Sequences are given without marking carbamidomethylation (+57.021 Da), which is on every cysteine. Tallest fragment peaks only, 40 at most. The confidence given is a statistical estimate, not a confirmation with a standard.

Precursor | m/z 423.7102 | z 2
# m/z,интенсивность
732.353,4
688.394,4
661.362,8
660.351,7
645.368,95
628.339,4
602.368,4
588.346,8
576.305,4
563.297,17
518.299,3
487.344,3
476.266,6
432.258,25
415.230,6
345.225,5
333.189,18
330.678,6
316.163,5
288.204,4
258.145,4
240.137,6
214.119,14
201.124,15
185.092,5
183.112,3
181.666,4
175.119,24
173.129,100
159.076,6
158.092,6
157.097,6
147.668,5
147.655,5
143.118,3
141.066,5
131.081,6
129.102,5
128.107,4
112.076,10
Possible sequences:
* ADPSMGIR [99%]
Molecular formula: C34H59N11O12S
Theoretical neutral mass: 845.4065 Da
Error: -0.8 ppm
Share of listed intensity explained: 17%
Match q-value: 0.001
Observed mass: 845.406 Da
Order taken from the database: A1-D2
Fragment ions:
158.092: y1-NH3
159.076: a2
175.119: y1
288.204: y2
330.678: y6 2+
345.225: y3
476.266: y4
563.297: y5
660.351: y6

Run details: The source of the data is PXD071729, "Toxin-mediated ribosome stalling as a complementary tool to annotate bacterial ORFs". Derived from Mycobacterium tuberculosis H37Rv. Protease for the digest: trypsin. Acquisition was done on Orbitrap Eclipse.